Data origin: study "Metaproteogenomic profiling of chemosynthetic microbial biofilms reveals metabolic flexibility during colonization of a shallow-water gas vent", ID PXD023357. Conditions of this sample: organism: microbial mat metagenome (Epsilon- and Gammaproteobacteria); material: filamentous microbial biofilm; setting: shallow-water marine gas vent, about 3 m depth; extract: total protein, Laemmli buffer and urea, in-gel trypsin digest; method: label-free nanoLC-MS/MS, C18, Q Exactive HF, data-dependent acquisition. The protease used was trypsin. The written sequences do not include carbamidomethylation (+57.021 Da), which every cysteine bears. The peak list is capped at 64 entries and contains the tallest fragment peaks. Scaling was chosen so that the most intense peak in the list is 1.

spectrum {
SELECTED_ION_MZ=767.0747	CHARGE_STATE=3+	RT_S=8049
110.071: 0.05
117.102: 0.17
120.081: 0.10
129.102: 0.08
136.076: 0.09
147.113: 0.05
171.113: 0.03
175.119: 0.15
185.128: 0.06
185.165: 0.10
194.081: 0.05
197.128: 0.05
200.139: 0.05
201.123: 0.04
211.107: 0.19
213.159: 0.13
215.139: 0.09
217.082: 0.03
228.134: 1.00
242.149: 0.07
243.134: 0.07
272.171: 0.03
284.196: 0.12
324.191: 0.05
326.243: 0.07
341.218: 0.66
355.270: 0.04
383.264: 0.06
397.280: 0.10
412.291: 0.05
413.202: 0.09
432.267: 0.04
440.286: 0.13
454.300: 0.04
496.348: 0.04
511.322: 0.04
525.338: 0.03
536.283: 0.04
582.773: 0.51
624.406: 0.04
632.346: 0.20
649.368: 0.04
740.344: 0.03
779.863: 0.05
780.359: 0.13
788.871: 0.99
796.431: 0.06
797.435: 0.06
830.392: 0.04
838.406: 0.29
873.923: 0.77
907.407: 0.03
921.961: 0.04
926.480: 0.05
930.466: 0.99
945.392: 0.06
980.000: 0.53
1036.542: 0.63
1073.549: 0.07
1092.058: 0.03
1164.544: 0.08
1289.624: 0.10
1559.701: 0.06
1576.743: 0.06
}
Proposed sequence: unknown